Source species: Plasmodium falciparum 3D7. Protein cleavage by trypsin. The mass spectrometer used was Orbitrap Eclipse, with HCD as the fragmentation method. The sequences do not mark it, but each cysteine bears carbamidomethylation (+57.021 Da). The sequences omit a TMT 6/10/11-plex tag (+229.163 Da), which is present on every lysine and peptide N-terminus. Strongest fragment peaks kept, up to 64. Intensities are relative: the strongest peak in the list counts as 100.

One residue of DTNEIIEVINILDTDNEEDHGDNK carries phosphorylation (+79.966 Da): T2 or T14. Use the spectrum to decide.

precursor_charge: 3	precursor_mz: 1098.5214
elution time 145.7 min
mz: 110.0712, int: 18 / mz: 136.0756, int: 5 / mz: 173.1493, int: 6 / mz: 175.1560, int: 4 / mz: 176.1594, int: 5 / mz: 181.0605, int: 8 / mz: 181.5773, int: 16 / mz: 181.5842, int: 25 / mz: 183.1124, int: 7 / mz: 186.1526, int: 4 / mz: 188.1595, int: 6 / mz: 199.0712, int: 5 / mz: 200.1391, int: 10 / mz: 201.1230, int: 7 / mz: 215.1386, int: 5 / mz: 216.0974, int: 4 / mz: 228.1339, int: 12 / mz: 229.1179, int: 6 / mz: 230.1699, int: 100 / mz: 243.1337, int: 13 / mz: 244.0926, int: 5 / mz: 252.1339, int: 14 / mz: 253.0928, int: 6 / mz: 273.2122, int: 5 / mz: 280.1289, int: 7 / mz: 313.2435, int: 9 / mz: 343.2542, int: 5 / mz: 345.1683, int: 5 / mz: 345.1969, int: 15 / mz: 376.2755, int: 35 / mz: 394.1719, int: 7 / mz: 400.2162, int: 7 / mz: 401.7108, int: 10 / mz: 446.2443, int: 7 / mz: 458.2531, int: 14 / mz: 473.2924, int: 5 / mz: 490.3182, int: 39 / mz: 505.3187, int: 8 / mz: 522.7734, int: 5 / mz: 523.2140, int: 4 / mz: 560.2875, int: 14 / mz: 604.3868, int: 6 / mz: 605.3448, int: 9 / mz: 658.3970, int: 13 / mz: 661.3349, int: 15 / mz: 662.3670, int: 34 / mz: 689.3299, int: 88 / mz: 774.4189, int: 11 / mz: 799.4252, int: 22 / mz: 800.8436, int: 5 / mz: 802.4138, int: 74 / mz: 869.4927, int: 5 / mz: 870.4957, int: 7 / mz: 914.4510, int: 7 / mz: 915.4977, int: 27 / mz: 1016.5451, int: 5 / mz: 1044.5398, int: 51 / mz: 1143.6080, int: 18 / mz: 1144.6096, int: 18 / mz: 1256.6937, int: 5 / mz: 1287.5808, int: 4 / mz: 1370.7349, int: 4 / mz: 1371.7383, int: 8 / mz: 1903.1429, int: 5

The modification lies on T14, hence DTNEIIEVINILDT[Phospho]DNEEDHGDNK. b4 at 689.3299, b5 at 802.4138 and b7 at 1044.5398 can be explained by T14 but not by T2.

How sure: confident
Fragment matches:
110.0712: Imm-H
200.1391: int. IN-CO
201.1230: int. EV-CO
215.1386: int. EI-CO
216.0974: int. TN
228.1339: int. IN
229.1179: int. EV
230.1699: cleaved tag
243.1337: int. EI
244.0926: int. NE
253.0928: int. DH
345.1969: b1
376.2755: y1
400.2162: y5++
446.2443: b2
473.2924: y2-NH3
490.3182: y2
523.2140: int. ILDT[Phospho]
560.2875: b3
605.3448: y3
661.3349: a4
662.3670: y4
689.3299: b4
774.4189: a5
799.4252: y5
802.4138: b5
914.4510: y6
915.4977: b6
1016.5451: a7
1044.5398: b7
1143.6080: b8
1144.6096: b8 isotope
1256.6937: b9
1370.7349: b10